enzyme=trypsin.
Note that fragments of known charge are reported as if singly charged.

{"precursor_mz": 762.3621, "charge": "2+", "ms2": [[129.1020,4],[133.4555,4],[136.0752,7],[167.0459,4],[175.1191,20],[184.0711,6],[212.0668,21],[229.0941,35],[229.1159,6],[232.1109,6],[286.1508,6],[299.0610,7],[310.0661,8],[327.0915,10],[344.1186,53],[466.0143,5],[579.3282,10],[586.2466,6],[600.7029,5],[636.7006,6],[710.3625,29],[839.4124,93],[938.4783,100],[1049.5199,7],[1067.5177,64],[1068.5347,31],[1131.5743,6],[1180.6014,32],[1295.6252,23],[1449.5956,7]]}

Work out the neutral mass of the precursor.
1522.710 Da; that is (m/z − 1.00728) times 2.

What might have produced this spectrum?
NNDLEVEMYIQR 0.99

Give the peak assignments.
immonium Y = 136.0752, y1 = 175.1191, b2-NH3 = 212.0668, b2 = 229.0941, internal DL = 229.1159, y2-NH3 = 286.1508, b3-NH3 = 327.0915, b3 = 344.1186, y4 = 579.3282, b5 = 586.2466, y5 = 710.3625, y6 = 839.4124, y7 = 938.4783, y8-H2O = 1049.5199, y8 = 1067.5177, y9 = 1180.6014, y10 = 1295.6252

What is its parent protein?
N-alpha-acetyltransferase 40 (LOC113498728, A0A7E5W2C7, Trichoplusia ni), residues 54 to 65.

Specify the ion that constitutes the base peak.
The ion y7 accounts for m/z 938.4783: the last 7 residues (VEMYIQR), charge 1+.